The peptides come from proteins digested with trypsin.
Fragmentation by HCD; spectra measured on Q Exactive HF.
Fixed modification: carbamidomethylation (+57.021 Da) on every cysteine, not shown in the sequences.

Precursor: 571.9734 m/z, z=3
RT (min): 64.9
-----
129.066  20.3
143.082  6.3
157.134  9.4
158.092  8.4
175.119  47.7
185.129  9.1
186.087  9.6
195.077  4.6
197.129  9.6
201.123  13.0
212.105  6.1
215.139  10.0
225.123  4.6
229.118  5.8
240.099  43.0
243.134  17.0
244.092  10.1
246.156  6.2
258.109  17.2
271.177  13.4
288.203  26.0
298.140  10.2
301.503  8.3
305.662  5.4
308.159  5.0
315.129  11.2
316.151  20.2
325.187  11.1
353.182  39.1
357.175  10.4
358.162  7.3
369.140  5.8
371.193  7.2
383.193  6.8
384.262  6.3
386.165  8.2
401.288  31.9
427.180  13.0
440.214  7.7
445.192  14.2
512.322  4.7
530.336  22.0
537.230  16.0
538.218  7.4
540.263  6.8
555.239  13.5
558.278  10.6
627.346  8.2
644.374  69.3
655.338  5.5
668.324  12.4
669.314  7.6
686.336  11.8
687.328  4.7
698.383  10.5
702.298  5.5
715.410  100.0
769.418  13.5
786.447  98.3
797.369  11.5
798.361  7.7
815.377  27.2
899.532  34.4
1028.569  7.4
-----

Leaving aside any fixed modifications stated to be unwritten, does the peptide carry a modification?
None to report.

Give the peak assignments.
y1: 175.119
y2: 288.203
y3: 401.288
y4: 530.336
y5: 644.374
y6: 715.410
y7: 786.447
y8: 899.532
y9: 1028.569
b2: 258.109
b3: 371.193
b6: 686.336
b7: 815.377
y1-NH3: 158.092
y2-NH3: 271.177
y3-NH3: 384.262
y4-H2O: 512.322
y5-NH3: 627.346
y6-NH3: 698.383
y7-NH3: 769.418
b2-H2O: 240.099
b3-H2O: 353.182
b4-H2O: 440.214
b5-H2O: 555.239
b6-H2O: 668.324
b6-NH3: 669.314
b7-H2O: 797.369
AA internal: 143.082
IA-CO internal: 157.134
IA internal: 185.129
AN internal: 186.087
LS internal: 201.123
LE-CO internal: 215.139
LE-H2O internal: 225.123
DL internal: 229.118
LE internal: 243.134
NE internal: 244.092
LSD-H2O internal: 298.140
ANE internal: 315.129
LSD internal: 316.151
NEI internal: 357.175
DLE internal: 358.162
AANE internal: 386.165
SDLE internal: 445.192

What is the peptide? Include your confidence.
  EQLSDLEIAANEILR [very high]